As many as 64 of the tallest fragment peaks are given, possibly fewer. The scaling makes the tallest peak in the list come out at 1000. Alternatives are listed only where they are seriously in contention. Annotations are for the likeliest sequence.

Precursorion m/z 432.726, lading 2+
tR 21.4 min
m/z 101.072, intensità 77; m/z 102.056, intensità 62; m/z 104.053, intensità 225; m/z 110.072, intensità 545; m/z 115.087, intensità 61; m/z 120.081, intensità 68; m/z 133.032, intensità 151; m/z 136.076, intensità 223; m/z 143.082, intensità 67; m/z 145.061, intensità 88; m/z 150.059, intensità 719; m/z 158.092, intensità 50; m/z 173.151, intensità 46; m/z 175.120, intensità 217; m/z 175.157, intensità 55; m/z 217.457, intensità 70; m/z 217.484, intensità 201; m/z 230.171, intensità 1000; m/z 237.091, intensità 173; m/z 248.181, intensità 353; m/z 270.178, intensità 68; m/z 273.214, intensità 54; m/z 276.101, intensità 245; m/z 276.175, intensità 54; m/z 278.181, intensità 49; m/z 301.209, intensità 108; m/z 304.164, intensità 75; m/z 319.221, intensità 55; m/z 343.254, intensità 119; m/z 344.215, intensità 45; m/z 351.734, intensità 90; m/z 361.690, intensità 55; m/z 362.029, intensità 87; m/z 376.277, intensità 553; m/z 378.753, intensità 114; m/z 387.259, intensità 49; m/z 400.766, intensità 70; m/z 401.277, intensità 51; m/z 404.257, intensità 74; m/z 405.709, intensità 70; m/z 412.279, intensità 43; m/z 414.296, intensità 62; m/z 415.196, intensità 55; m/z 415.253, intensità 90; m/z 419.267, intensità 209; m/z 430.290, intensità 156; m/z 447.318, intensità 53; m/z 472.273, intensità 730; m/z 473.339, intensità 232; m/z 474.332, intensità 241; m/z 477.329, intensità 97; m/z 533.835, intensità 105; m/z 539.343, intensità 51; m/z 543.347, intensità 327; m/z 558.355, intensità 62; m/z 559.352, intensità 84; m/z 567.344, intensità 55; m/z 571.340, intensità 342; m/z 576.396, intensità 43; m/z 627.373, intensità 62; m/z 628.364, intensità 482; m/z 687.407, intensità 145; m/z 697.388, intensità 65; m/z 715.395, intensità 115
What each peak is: 150.06 is y1 +M | 237.09 is y2 +S | 344.22 is b2 +[TMT6plex]-GG | 415.25 is b3 +A | 472.27 is b4 +G | 571.34 is b5 +V | 628.36 is b6 +G | 715.40 is b7 +S | 276.10 is y3-H2O | 697.39 is b7-H2O | 387.26 is a3 | 543.35 is a5 | 104.05 is imm(M) | 230.17 is tag ion
Peptide: [TMT6plex]-GGAGVGSM
Certainty: 99%
Chemical formula: C32[13C]4H62N9[15N]O12S; Monoisotopic mass: 863.4374 Da; Intensity explained: 44%; Peptide ends: one end was not made by the enzyme; Order not fixed by the main ion series: G1-G2

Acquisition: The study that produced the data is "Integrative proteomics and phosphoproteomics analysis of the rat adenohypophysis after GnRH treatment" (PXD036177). Sample from Rattus norvegicus. Conditions of this sample: material: adenohypophysis; multiplexed conditions: negative control and GnRH (gonadorelin) treated. The protease here was trypsin. Instrument used: Q Exactive HF. Fragmentation used: HCD.